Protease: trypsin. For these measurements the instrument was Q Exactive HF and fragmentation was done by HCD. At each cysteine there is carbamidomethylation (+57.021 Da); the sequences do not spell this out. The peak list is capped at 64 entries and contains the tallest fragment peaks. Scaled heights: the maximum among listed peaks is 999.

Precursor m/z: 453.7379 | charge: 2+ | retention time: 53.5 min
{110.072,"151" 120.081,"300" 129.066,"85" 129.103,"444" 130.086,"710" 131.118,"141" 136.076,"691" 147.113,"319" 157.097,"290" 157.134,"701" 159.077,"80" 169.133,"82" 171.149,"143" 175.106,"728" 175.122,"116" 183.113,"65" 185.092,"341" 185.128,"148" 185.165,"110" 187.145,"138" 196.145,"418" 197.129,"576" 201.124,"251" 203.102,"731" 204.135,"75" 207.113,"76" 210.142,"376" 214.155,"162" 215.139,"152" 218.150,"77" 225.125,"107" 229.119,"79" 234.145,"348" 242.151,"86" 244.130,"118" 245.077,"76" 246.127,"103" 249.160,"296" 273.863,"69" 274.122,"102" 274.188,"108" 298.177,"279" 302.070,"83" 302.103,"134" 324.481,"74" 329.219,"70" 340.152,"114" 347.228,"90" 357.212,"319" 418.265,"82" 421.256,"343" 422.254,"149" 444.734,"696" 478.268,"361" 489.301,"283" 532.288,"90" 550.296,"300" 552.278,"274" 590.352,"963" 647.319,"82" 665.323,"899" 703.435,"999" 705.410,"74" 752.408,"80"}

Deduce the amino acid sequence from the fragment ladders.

The precursor at m/z 453.7379 with charge 2+ has a neutral mass of 905.461 Da.

Stepping through the y ions from the C-terminus, beginning from water plus a proton (19.018):
y1 175.122: +156.104 = R
y2 274.188: +99.066 = V
y3 421.256: +147.068 = F
y4 550.296: +129.040 = E
y5 665.323: +115.027 = D
Subtract the last y ion from the whole peptide (MH+): 241.15 = maybe L/I + Q; order not shown

Reading, N- to C-terminus: [gap 241.15]DEFVR (unresolved stretches are given as masses).

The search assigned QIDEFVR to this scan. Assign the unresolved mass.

QI accounts for the 241.15 gap (calc. 241.143).
Calculated mass 905.461 Da; observed 905.461 Da.

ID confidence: probable, 95%
Not ruled out: QLDEFVR (unlikely, 5%)
Assigned peaks under the best match:
y1 175.122
y2 274.188
y3 421.256
y4 550.296
y5 665.323
b2 242.151
y4-H2O 532.288
y5-H2O 647.319
b2-NH3 225.125
b3-NH3 340.152
a2 214.155
precursor-H2O^2+ 444.734
immonium F 120.081